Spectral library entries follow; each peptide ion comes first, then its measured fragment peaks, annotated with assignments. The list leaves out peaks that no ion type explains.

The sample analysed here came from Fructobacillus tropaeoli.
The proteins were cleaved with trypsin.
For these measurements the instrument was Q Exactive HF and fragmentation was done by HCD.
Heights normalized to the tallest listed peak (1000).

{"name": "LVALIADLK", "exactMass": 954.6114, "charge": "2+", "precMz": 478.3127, "productMz": [72.081, 84.081, 86.097, 129.102, 130.086, 147.113, 157.132, 185.128, 185.165, 213.159, 260.196, 284.196, 298.212, 300.154, 375.222, 446.261, 559.341, 743.460], "ab": [388, 76, 1000, 104, 35, 70, 34, 60, 529, 180, 123, 65, 52, 49, 42, 58, 64, 96], "ion": ["Imm-V", "Imm-K-NH3", "Imm-L/I", "y1-H2O", "y1-NH3", "y1", "internal AL-CO", "internal AL", "a2", "b2", "y2", "b3", "internal ALI", "internal IAD", "y3", "y4", "y5", "y7"]}
Match probability: 99%

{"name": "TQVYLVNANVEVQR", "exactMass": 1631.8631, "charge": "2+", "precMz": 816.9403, "productMz": [72.081, 74.061, 84.045, 86.097, 101.072, 136.076, 175.119, 186.087, 202.119, 212.104, 213.087, 228.134, 230.114, 235.144, 249.160, 263.139, 277.155, 303.178, 311.171, 312.156, 329.182, 376.223, 391.198, 402.245, 464.251, 474.233, 492.243, 531.288, 587.318, 605.331, 744.397], "ab": [130, 215, 32, 163, 47, 79, 77, 29, 45, 37, 24, 38, 1000, 43, 29, 101, 63, 57, 30, 29, 375, 67, 25, 61, 36, 23, 64, 57, 29, 26, 25], "ion": ["Imm-V", "a1", "Imm-E-H2O", "Imm-L/I", "Imm-Q", "Imm-Y", "y1", "internal NA", "a2", "b2-H2O", "b2-NH3", "internal QV", "b2", "internal VY-CO", "internal YL-CO", "internal VY", "internal YL", "y2", "b3-H2O", "b3-NH3", "b3", "internal VYL", "internal QVY", "y3", "a4", "b4-H2O", "b4", "y4", "b5-H2O", "b5", "y6"]}
Match probability: 99%